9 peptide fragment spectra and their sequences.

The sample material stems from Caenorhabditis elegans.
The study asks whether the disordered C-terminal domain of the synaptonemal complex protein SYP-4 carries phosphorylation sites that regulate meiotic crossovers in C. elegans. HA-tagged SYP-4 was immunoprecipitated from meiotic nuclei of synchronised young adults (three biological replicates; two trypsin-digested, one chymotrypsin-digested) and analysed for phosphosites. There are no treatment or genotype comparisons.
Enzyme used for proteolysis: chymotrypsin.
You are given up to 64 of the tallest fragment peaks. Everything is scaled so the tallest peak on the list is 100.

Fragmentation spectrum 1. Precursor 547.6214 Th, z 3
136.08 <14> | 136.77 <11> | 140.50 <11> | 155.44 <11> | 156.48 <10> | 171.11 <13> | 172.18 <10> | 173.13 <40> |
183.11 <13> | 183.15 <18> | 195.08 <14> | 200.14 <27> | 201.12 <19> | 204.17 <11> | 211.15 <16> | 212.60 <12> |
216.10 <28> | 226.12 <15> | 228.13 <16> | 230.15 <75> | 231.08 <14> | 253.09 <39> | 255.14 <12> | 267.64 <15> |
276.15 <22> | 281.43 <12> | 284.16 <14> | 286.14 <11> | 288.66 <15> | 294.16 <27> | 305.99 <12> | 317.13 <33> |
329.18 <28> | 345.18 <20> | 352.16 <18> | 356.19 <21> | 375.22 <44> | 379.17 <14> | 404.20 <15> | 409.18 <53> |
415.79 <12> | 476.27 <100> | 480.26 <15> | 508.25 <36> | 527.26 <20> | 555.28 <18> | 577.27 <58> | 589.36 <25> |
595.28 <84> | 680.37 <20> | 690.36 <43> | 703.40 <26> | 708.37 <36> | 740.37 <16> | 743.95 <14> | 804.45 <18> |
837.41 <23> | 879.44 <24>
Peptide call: GVHDVSLETNITKDL, confident
Interpreted peaks: 375.22 y3 +KDL; 476.27 y4 +T; 589.36 y5 +I; 703.40 y6 +N; 804.45 y7 +T; 294.16 b3 +GVH; 409.18 b4 +D; 508.25 b5 +V; 595.28 b6 +S; 708.37 b7 +L; 837.41 b8 +E; 276.15 b3-H2O; 577.27 b6-H2O; 690.36 b7-H2O; 480.26 a5; 680.37 a7; 173.13 int(SL-CO); 183.11 int(SL-H2O); 200.14 int(NI-CO); 201.12 int(SL); 216.10 int(TN); 228.13 int(NI); 230.15 int(TK); 253.09 int(HD); 329.18 int(TNI); 345.18 int(TKD); 352.16 int(VHD)

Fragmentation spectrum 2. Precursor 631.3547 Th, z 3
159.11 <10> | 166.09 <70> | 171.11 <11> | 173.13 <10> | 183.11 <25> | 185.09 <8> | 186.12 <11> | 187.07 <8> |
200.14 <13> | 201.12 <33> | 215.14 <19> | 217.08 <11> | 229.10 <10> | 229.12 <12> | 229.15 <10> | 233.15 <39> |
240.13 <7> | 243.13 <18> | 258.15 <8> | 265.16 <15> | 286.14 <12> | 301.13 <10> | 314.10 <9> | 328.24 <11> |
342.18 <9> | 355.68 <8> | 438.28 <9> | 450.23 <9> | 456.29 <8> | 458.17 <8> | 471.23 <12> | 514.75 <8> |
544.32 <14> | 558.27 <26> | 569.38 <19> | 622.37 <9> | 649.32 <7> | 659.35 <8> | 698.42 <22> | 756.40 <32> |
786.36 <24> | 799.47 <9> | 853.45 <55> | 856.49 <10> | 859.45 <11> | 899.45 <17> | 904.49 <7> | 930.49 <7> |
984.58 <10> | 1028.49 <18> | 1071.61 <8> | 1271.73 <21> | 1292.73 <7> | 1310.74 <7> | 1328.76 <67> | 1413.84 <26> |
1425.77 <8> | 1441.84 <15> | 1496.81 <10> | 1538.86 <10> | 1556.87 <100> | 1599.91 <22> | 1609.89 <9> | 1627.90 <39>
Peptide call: KAKQIETGKSSLGIDAVF, confident
Interpreted peaks: 166.09 y1 +F; 265.16 y2 +V; 200.14 b2 +KA; 328.24 b3 +K; 456.29 b4 +Q; 569.38 b5 +I; 698.42 b6 +E; 799.47 b7 +T; 856.49 b8 +G; 984.58 b9 +K; 1071.61 b10 +S; 1271.73 b12 +SL; 1328.76 b13 +G; 1441.84 b14 +I; 1556.87 b15 +D; 1627.90 b16 +A; 183.11 b2-NH3; 438.28 b4-H2O; 1310.74 b13-H2O; 1538.86 b15-H2O; 1609.89 b16-H2O; 1413.84 a14; 1599.91 a16; 171.11 int(LG); 173.13 int(SL-CO); 186.12 int(GK); 187.07 int(DA); 201.12 int(SL); 215.14 int(IE-CO); 229.12 int(ID); 240.13 int(SLG-H2O); 243.13 int(IE); 258.15 int(SLG); 286.14 int(GID)

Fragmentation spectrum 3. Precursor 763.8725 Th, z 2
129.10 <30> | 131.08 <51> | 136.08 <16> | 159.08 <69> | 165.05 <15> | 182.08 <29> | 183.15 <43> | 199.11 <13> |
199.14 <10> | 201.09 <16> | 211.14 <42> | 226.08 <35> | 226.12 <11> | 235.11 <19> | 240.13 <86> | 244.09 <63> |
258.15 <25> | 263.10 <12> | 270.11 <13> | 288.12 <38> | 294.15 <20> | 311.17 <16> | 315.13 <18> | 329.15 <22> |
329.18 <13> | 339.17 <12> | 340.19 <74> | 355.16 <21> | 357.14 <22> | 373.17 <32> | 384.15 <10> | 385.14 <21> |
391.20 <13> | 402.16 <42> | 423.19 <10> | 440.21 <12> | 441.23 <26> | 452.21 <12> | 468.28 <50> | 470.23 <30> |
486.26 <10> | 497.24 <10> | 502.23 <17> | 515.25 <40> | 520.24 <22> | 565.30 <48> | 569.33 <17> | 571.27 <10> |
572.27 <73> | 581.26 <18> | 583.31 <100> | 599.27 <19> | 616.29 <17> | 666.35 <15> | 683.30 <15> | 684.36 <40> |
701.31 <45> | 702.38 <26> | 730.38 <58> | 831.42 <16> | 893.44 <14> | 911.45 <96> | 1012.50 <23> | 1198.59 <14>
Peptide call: SAENLTPIEKDFY, confident
Interpreted peaks: 182.08 y1 +Y; 329.15 y2 +F; 572.27 y4 +KD; 701.31 y5 +E; 911.45 y7 +PI; 1012.50 y8 +T; 159.08 b2 +SA; 288.12 b3 +E; 402.16 b4 +N; 515.25 b5 +L; 616.29 b6 +T; 1198.59 b11; 683.30 y5-H2O; 893.44 y7-H2O; 270.11 b3-H2O; 384.15 b4-H2O; 385.14 b4-NH3; 497.24 b5-H2O; 599.27 b6-NH3; 131.08 a2; 311.17 int(NLT-H2O); 315.13 int(AEN); 329.18 int(NLT); 340.19 int(PIE); 355.16 int(EKD-H2O); 373.17 int(EKD); 391.20 int(KDF); 441.23 int(TPIE); 468.28 int(PIEK); 486.26 int(IEKD); 520.24 int(EKDF); 583.31 int(PIEKD); 730.38 int(PIEKDF); 136.08 immonium Y

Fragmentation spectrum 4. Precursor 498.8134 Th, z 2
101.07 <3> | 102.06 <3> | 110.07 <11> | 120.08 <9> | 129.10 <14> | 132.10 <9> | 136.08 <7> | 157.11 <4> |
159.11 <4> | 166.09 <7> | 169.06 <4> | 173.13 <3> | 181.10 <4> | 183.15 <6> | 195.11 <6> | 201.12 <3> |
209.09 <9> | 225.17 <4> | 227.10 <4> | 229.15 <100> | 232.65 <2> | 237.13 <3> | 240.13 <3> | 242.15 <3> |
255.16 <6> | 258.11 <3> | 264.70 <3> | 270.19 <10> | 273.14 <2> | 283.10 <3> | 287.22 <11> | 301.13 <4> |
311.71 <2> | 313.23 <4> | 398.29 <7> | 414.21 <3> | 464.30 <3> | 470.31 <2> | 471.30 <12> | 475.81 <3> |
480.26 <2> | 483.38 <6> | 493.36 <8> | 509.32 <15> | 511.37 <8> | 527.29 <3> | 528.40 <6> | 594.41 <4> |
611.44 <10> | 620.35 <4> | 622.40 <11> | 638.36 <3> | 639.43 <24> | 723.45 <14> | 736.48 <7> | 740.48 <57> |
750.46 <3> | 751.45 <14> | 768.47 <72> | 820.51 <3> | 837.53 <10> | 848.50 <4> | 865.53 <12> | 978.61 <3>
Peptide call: RIKLQEPL, confident
Interpreted peaks: 132.10 y1 +L; 229.15 y2 +P; 270.19 b2 +RI; 398.29 b3 +K; 511.37 b4 +L; 639.43 b5 +Q; 768.47 b6 +E; 865.53 b7 +P; 493.36 b4-H2O; 622.40 b5-NH3; 311.71 b5-NH3++; 750.46 b6-H2O; 751.45 b6-NH3; 848.50 b7-NH3; 483.38 a4; 611.44 a5; 740.48 a6; 837.53 a7; 209.09 int(EP-H2O); 227.10 int(EP); 242.15 int(LQ); 258.11 int(QE); 101.07 immonium Q; 102.06 immonium E

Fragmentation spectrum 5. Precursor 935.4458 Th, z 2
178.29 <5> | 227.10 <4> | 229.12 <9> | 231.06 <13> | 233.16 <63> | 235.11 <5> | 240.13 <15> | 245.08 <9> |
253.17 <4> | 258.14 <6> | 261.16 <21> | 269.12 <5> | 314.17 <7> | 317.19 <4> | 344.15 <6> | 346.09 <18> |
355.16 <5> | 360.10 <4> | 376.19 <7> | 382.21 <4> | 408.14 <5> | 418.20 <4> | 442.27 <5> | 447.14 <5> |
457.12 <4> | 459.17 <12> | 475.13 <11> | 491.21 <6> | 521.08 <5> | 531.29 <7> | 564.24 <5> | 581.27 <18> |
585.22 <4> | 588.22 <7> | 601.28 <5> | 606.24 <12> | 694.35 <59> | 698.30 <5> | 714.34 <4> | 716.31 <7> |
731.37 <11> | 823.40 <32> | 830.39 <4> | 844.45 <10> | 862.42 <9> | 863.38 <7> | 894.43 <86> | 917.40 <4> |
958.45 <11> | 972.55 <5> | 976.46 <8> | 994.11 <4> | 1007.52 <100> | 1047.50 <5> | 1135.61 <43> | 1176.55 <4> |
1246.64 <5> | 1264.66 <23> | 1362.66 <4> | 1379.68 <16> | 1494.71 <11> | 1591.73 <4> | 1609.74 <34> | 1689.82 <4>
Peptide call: FLDDDEKLAEIRENY, confident
Interpreted peaks: 581.27 y4; 694.35 y5 +I; 823.40 y6 +E; 894.43 y7 +A; 1007.52 y8 +L; 1135.61 y9 +K; 1264.66 y10 +E; 1379.68 y11 +D; 1494.71 y12 +D; 1609.74 y13 +D; 261.16 b2 +FL; 376.19 b3 +D; 491.21 b4 +D; 606.24 b5 +D; 863.38 b7 +EK; 976.46 b8 +L; 1047.50 b9 +A; 1176.55 b10 +E; 408.14 y3-NH3; 564.24 y4-NH3; 1246.64 y10-H2O; 1362.66 y11-NH3; 1591.73 y13-H2O; 958.45 b8-H2O; 233.16 a2; 229.12 int(LD); 231.06 int(DD); 240.13 int(EK-H2O); 245.08 int(DE); 258.14 int(EK); 314.17 int(LAE); 344.15 int(LDD); 346.09 int(DDD); 360.10 int(DDE); 442.27 int(EKLA); 459.17 int(LDDD); 475.13 int(DDDE)

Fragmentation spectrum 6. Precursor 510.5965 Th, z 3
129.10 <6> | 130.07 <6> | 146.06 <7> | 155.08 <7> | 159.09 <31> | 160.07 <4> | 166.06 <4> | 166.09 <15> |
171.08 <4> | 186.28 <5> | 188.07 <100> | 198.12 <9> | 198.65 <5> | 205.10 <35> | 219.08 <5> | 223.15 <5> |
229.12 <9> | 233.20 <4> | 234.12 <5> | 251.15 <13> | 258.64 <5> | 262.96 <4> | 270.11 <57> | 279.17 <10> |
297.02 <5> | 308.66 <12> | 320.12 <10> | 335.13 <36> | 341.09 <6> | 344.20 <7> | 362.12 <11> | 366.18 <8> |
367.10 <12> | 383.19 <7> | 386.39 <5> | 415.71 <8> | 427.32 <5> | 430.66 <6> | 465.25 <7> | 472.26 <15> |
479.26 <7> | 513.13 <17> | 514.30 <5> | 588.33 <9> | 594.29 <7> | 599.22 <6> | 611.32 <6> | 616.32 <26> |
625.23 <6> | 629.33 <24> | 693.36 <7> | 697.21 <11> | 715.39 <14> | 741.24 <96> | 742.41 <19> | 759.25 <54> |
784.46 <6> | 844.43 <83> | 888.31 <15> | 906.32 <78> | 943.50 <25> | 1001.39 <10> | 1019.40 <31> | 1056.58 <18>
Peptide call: LHLDHVEVLPGDW, confident
Interpreted peaks: 205.10 y1 +W; 320.12 y2 +D; 251.15 b2 +LH; 479.26 b4 +LD; 616.32 b5 +H; 308.66 b5++; 715.39 b6 +V; 844.43 b7 +E; 943.50 b8 +V; 472.26 b8++; 1056.58 b9 +L; 223.15 a2; 588.33 a5; 270.11 int(PGD); 366.18 int(HLD); 383.19 int(LPGD); 465.25 int(LDHV); 159.09 immonium W

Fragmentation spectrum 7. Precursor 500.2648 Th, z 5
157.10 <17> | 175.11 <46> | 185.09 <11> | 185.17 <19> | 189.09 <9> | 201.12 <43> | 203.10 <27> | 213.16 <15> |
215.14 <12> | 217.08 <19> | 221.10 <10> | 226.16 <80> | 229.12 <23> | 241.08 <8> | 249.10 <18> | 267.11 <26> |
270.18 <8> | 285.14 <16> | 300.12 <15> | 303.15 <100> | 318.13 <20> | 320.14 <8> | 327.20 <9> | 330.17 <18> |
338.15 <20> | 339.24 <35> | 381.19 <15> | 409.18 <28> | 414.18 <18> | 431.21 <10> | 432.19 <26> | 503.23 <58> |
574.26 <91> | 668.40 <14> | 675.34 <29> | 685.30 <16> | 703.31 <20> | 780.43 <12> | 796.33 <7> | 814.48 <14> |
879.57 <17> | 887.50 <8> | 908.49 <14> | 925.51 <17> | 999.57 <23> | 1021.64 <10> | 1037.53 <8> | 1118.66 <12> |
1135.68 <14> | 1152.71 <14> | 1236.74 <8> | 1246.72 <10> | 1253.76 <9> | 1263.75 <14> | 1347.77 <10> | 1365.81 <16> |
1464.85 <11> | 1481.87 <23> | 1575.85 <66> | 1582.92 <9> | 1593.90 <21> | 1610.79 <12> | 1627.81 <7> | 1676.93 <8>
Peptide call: TTDLTPKIPKSKLENQEAAEHF, probable
Interpreted peaks: 303.15 y2 +HF; 432.19 y3 +E; 503.23 y4 +A; 574.26 y5 +A; 703.31 y6 +E; 1627.81 y14; 203.10 b2 +TT; 318.13 b3 +D; 431.21 b4 +L; 285.14 y2-H2O; 414.18 y3-H2O; 685.30 y6-H2O; 1610.79 y14-NH3; 185.09 b2-H2O; 300.12 b3-H2O; 175.11 a2; 320.14 int(AEH-H2O); 327.20 int(TPK); 330.17 int(TDL); 338.15 int(AEH); 339.24 int(PKI); 409.18 int(AAEH)

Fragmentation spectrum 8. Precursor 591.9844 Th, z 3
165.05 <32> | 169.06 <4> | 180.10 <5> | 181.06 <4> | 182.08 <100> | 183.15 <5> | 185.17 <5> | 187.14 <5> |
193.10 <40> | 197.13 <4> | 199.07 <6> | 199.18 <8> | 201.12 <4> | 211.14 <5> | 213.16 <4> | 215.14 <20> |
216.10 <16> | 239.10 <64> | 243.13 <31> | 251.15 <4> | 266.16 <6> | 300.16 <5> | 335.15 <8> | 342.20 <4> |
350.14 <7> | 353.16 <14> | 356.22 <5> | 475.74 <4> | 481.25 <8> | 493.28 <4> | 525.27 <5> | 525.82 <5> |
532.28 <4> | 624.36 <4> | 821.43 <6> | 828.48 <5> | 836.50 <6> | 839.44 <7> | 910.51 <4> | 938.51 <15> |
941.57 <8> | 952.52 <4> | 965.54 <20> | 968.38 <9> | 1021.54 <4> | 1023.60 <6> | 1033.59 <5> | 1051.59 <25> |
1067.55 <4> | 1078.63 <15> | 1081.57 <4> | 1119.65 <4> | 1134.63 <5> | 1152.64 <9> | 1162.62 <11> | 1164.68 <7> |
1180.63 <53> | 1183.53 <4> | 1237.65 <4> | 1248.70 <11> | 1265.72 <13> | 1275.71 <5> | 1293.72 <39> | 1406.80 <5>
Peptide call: SQHKTKEVLEILEGY, confident
Interpreted peaks: 182.08 y1 +Y; 239.10 y2 +G; 216.10 b2 +SQ; 353.16 b3 +H; 481.25 b4 +K; 839.44 b7 +TKE; 938.51 b8 +V; 1051.59 b9 +L; 1180.63 b10 +E; 1293.72 b11 +I; 1406.80 b12 +L; 350.14 y3-H2O; 199.07 b2-NH3; 335.15 b3-H2O; 821.43 b7-H2O; 1033.59 b9-H2O; 1162.62 b10-H2O; 1275.71 b11-H2O; 910.51 a8; 1023.60 a9; 1152.64 a10; 1265.72 a11; 185.17 int(VL-CO); 213.16 int(VL); 215.14 int(LE-CO); 243.13 int(LE); 266.16 int(HK); 300.16 int(LEG); 342.20 int(EVL); 356.22 int(LEI)

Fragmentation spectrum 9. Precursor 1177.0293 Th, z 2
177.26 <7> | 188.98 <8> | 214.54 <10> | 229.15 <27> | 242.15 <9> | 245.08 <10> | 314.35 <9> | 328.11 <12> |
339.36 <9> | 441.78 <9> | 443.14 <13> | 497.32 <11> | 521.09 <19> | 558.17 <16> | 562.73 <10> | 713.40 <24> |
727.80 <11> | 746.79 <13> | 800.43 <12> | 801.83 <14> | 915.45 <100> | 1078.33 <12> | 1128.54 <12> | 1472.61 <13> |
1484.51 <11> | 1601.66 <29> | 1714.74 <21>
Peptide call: RVQLTDSDPDDDDELC[Carbamidomethyl]TVIF, probable
Interpreted peaks: 497.32 b4; 713.40 b6 +TD; 800.43 b7 +S; 915.45 b8 +D; 1472.61 b13; 1601.66 b14 +E; 1714.74 b15 +L; 727.80 b13-H2O++; 242.15 int(QL); 245.08 int(DE); 328.11 int(DPD); 443.14 int(DPDD); 558.17 int(PDDDD)